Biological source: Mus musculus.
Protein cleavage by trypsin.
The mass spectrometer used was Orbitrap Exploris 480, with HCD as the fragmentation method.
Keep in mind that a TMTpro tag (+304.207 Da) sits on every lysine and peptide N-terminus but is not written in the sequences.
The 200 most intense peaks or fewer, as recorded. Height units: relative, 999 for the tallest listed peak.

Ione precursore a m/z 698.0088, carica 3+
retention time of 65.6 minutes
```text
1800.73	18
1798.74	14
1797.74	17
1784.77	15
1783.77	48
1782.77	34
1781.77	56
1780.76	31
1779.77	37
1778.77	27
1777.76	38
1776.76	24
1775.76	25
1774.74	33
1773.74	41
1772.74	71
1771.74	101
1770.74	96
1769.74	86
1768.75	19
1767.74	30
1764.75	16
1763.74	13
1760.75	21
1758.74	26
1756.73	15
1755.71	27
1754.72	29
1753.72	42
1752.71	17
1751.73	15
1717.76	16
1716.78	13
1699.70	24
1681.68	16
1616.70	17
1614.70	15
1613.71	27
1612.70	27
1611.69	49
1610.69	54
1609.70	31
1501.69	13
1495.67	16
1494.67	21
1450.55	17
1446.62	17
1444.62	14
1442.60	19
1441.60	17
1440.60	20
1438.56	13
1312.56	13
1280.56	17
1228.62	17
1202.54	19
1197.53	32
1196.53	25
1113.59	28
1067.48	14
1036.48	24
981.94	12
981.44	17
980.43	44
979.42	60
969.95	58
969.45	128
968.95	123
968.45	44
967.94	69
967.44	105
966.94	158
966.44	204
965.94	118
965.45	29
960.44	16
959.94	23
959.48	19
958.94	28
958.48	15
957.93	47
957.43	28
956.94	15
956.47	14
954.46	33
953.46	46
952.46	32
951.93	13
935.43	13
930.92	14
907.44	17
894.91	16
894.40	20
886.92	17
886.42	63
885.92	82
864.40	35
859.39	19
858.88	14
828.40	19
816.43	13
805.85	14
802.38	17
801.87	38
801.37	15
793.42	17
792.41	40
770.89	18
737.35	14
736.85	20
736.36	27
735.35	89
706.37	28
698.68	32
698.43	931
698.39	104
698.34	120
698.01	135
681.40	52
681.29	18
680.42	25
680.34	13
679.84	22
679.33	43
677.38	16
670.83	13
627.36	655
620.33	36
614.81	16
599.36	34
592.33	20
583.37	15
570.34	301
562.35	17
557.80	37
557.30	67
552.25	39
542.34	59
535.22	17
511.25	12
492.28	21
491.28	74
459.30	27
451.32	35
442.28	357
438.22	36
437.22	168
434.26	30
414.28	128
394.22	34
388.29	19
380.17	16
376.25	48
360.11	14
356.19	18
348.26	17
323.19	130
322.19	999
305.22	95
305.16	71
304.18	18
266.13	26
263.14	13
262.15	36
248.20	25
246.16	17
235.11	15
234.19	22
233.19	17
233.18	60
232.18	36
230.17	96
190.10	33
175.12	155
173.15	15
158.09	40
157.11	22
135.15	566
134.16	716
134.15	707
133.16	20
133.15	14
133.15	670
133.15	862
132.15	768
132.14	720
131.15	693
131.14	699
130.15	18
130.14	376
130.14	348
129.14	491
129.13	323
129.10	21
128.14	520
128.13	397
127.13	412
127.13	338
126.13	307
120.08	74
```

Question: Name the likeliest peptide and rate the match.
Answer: ADEDEDKEDDFR
Estimated confidence: 99%

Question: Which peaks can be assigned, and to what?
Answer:
ion	m/z
imm(F)	120.08
reporter ion	126.13
reporter ion	127.13
reporter ion	127.13
reporter ion	128.13
reporter ion	128.14
reporter ion	129.13
reporter ion	129.14
reporter ion	130.14
reporter ion	130.14
reporter ion	130.15
reporter ion	131.14
reporter ion	131.15
reporter ion	132.14
reporter ion	132.15
reporter ion	133.15
reporter ion	133.15
reporter ion	133.15
reporter ion	133.16
reporter ion	134.15
reporter ion	134.16
reporter ion	135.15
y1-H2O	157.11
y1-NH3	158.09
y1	175.12
y2-H2O	304.18
y2-NH3	305.16
intact tag	305.22
y2	322.19
y2 iso1	323.19
a1	348.26
internal-DED	360.11
b1	376.25
y3	437.22
y3 iso1	438.22
b2	491.28
b2 iso1	492.28
y4-NH3	535.22
y4	552.25
y6 2+	557.30
y6 2+ iso1	557.80
a3	592.33
y7 2+	614.81
b3	620.33
internal-EDK	677.38
y8 2+	679.33
y8 2+ iso1	679.84
y8 2+ iso2	680.34
y5	681.29
precursor 3+	698.01
precursor 3+ iso1	698.34
precursor 3+ iso2	698.68
b7 2+	706.37
b4	735.35
b4 iso1	736.36
y9 2+	736.85
y9 2+ iso1	737.35
b8 2+	770.89
internal-DEDK	792.41
internal-DEDK iso1	793.42
y10 2+	801.37
b9 2+	828.40
y11 2+	858.88
y11 2+ iso1	859.39
b5	864.40
b10 2+	885.92
b10 2+ iso1	886.42
b10 2+ iso2	886.92
b6	979.42
b6 iso1	980.43
b6 iso2	981.44
y6	1113.59
y7	1228.62
y11	1716.78